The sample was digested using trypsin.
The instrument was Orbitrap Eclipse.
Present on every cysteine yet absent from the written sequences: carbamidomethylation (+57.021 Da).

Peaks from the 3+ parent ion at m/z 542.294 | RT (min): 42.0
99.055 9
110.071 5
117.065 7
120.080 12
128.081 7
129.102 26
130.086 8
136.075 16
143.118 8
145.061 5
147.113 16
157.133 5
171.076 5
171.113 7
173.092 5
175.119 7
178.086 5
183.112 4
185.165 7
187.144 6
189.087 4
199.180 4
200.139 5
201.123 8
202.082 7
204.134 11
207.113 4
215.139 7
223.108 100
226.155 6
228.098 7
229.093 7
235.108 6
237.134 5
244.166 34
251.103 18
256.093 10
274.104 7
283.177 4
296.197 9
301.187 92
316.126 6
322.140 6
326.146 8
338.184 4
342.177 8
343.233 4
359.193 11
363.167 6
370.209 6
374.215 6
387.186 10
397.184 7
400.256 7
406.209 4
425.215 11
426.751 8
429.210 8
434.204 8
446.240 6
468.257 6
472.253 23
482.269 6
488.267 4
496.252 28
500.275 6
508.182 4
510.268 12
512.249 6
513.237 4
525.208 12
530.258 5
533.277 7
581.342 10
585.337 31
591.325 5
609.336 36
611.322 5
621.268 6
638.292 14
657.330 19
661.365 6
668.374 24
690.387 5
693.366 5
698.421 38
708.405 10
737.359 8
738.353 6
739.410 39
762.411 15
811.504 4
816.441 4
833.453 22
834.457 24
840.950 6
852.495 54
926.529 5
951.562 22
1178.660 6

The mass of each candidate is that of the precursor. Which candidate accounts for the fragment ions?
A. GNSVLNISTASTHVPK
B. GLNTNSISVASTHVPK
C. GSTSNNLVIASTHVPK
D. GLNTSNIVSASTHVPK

Option C. Count the b and y ions that match: 7 for A, 8 for B, 12 for C and 8 for D.

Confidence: near certain, 99%
Fragment annotation: 110.071 imm. H | 117.065 a2 | 129.102 y1-18 | 130.086 y1-17 | 145.061 b2 | 147.113 y1 | 226.155 y2-18 | 228.098 b3-18 | 244.166 y2 | 316.126 internal SNN | 326.146 internal STH | 338.184 internal THV | 342.177 internal NNL | 343.233 y3 | 370.209 y7(2+) | 397.184 internal ASTH | 425.215 internal STHV | 426.751 y8(2+) | 429.210 internal SNNL | 581.342 y5 | 668.374 y6 | 690.387 y13(2+) | 739.410 y7 | 852.495 y8 | 951.562 y9